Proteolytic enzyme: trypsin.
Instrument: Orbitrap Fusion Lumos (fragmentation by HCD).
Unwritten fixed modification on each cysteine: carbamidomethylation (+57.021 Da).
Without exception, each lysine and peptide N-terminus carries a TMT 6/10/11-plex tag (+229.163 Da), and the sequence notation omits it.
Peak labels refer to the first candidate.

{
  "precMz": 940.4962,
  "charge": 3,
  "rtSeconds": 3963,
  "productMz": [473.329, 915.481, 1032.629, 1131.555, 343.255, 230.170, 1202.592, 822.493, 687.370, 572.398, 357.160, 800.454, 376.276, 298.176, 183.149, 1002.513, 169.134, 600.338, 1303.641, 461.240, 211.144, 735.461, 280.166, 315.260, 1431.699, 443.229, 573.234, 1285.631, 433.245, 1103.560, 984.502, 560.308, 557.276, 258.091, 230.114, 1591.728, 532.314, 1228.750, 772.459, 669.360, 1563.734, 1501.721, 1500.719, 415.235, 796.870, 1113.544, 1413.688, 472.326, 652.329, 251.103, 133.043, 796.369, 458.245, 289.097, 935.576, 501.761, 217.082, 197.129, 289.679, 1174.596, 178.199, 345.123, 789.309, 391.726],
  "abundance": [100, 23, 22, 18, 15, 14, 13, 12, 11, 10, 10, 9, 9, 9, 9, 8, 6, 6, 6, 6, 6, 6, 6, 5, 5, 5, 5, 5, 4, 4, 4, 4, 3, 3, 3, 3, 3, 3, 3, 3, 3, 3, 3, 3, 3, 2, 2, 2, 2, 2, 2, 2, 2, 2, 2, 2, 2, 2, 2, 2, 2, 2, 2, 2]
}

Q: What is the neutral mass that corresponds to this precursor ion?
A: From (m/z − 1.00728) × 3 we get 2818.467 Da.

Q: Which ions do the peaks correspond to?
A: 376.276 = y1 +K | 473.329 = y2 +P | 572.398 = y3 +V | 735.461 = y4 +Y | 822.493 = y5 +S | 935.576 = y6 +L | 1032.629 = y7 +P | 1228.750 = y9 +PV | 343.255 = b1 +L | 600.338 = b3 +PC | 687.370 = b4 +S | 800.454 = b5 +L | 915.481 = b6 +D | 1002.513 = b7 +S | 1131.555 = b8 +E | 1202.592 = b9 +A | 1303.641 = b10 +T | 1431.699 = b11 +Q | 1591.728 = b12 +C | 669.360 = b4-H2O | 984.502 = b7-H2O | 1113.544 = b8-H2O | 1285.631 = b10-H2O | 1413.688 = b11-H2O | 315.260 = a1 | 772.459 = a5 | 1103.560 = a8 | 1174.596 = a9 | 1563.734 = a12 | 169.134 = internal-PV-CO | 183.149 = internal-PL-CO | 197.129 = internal-PV | 211.144 = internal-PL | 217.082 = internal-SE | 230.114 = internal-TQ | 251.103 = internal-SY | 258.091 = internal-PC | 280.166 = internal-PLS-H2O | 289.097 = internal-QC | 298.176 = internal-PLS | 345.123 = internal-PCS | 357.160 = internal-CPV | 461.240 = internal-PLSY | 560.308 = internal-PLSYV | 573.234 = internal-PCSLD | 133.043 = imm(C(cam)) | 230.170 = tag ion

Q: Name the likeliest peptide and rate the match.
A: LPCSLDSEATQCPVPLSYVPK (near certain)

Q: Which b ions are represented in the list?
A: b1, b3, b4, b5, b6, b7, b8, b9, b10, b11 and b12.

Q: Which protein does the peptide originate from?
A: UDP-glucuronosyltransferase 1A1 (Ugt1a1, Q63886), residues 177 to 197; the same sequence is also encoded elsewhere (other genes: 1).

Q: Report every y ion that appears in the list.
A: y1, y2, y3, y4, y5, y6, y7 and y9.